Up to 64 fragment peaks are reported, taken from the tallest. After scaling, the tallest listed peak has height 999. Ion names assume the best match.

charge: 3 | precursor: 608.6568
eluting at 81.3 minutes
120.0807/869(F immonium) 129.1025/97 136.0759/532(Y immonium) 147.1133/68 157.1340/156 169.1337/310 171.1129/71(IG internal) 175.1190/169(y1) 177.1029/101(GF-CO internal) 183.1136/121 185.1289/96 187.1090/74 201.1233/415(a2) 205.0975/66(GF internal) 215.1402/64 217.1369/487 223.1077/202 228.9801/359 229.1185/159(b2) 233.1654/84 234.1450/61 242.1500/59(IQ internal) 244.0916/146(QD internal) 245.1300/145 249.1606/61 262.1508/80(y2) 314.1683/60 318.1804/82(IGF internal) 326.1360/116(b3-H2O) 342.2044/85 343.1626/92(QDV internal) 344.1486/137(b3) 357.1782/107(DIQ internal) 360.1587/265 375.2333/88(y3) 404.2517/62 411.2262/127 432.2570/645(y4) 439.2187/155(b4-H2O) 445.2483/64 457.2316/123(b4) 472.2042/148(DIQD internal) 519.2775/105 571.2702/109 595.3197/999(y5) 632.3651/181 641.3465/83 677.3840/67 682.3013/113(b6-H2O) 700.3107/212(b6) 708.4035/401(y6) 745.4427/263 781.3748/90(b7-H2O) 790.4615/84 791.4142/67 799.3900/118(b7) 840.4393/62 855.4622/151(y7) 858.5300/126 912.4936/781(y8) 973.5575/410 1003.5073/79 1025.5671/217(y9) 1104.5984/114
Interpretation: EVDIQDVIGFLYGLSR
Chance of being right: 99%
Modified residues: none
Calculated mass: 1822.9465 Da
Error: +1.1 ppm
Intensity explained: 61%
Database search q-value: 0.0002
Observed mass: 1822.949 Da
Residues whose order the peaks leave open: E1-V2, Q5-D6
Likely interfering peptide: IMDIIIDAVSK (2+, m/z 609.34): y1 147.1133, y2 234.1450, b2 245.1300, b3 360.1587, y4 404.2517, y5 519.2775, y6 632.3651, y7 745.4427, y8 858.5300, y9 973.5575, y10 1104.5984

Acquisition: Recorded for this sample: organism: Metallosphaera javensis; material: whole cells; treatment: none (host monoculture). Protease for the digest: trypsin. Instrument: Orbitrap Exploris 480 (fragmentation by HCD).